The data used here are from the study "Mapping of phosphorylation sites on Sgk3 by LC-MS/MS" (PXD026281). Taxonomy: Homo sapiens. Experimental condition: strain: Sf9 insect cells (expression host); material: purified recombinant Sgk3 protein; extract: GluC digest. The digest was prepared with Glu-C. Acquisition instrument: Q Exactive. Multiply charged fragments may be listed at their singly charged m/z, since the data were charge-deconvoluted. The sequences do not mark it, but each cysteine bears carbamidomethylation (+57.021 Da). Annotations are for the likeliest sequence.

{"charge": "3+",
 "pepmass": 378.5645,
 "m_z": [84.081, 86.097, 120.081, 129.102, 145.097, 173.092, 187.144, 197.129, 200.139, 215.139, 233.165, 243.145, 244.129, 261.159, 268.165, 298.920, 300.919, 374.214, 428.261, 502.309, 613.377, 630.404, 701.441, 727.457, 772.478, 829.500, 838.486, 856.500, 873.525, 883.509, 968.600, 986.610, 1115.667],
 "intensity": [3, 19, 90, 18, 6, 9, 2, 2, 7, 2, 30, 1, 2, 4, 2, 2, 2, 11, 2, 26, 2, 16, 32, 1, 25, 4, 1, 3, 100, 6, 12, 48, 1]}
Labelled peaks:
y4: 374.214
y5: 502.309
y6: 630.404
y7: 701.441
y8: 772.478
y9: 873.525
y10: 986.610
b2: 261.159
y6-NH3: 613.377
y9-NH3: 856.500
y9-H2O++: 428.261
y10-H2O: 968.600
a2: 233.165
internal TA-CO: 145.097
internal TA: 173.092
internal LT-CO: 187.144
internal LT-H2O: 197.129
internal AK: 200.139
internal LT: 215.139
internal TAA: 244.129
Imm-K-NH3: 84.081
Imm-L/I: 86.097
Imm-F: 120.081
Proposed peptides:
  FLTAAKKARAG (confidence 99%)
Modified residues: none
Elemental formula: C51H88N16O13
Error: -0.0 ppm
Explained intensity: 92%
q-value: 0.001
Neutral mass: 1132.672 Da
Cleavage: one end was not made by the enzyme